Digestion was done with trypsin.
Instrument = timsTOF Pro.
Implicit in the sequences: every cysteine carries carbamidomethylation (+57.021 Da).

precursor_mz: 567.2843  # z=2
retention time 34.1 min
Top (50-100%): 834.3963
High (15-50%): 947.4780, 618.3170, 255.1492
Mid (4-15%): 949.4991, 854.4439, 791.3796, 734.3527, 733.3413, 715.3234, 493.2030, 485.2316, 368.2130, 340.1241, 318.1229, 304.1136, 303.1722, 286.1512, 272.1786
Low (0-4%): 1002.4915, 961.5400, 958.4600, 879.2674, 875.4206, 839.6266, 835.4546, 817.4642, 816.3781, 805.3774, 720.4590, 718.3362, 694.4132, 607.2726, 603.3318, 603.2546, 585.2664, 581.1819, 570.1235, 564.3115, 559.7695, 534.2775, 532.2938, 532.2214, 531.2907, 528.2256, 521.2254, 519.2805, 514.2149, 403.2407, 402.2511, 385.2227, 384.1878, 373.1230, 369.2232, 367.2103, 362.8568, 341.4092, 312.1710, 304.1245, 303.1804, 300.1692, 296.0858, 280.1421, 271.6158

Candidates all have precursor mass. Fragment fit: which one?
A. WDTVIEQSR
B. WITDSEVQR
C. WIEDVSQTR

Option B, WITDSEVQR. Series b and y, matched ions: 1 for A, 8 for B and 3 for C.

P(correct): 99%
Assignments: y7 = 834.3963 | y8 = 947.4780 | y5 = 618.3170 | a2 = 272.1786 | y6 = 733.3413 | y2-NH3 = 286.1512 | y6-H2O = 715.3234 | internal TDS = 304.1136 | b5-H2O = 585.2664 | y3 = 402.2511 | y2 = 303.1804 | y7-H2O = 816.3781 | y3-NH3 = 385.2227 | b2 = 300.1692 | y4 = 531.2907